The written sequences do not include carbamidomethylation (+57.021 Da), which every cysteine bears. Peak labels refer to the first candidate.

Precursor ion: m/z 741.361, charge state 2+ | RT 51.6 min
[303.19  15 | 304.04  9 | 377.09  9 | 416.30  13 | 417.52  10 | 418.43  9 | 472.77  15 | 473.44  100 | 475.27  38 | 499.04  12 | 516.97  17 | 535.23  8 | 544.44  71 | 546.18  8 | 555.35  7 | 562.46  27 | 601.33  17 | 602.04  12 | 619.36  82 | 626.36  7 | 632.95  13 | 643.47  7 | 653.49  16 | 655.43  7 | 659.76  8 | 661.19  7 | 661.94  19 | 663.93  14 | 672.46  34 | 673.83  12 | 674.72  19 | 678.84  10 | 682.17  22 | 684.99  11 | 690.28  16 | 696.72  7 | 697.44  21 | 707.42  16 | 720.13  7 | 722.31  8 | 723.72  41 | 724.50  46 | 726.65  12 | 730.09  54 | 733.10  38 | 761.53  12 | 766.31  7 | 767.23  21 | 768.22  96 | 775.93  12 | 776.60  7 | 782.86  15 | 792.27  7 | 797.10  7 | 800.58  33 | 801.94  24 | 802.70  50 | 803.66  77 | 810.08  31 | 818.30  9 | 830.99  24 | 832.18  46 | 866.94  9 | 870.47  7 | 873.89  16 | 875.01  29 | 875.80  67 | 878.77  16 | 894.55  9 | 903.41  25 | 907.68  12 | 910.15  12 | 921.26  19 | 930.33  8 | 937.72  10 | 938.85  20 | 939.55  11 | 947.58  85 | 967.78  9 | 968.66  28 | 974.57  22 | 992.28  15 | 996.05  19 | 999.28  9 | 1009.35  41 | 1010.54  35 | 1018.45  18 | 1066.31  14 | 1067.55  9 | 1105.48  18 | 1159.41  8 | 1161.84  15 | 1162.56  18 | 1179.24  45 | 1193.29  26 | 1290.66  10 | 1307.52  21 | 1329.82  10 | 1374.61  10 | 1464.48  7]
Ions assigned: 303.19 y2, 416.30 y3, 473.44 y4, 544.44 y5, 672.46 y6, 800.58 y7, 947.58 y8, 1018.45 y9, 1105.48 y10, 377.09 b4, 535.23 b6, 682.17 b7, 1009.35 b10, 1307.52 b13, 655.43 y6-NH3, 792.27 b8-H2O, 1162.56 b12-NH3, 1290.66 b13-NH3
Rank 1: SAMSSAFQQAGIQR
Certainty: 99%
Modifications: none; Molecular formula: C61H100N20O21S; Calculated monoisotopic mass: 1480.7093 Da; Cleavages seen: 10 of 13; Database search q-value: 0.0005; Observed mass: 1480.707 Da

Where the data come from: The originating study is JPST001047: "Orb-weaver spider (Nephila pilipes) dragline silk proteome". The sample was obtained from Nephila pilipes. Sample conditions: material: dragline silk. Proteins were digested with trypsin. MS instrument: LTQ Orbitrap. Fragment tolerance: 0.5 m/z.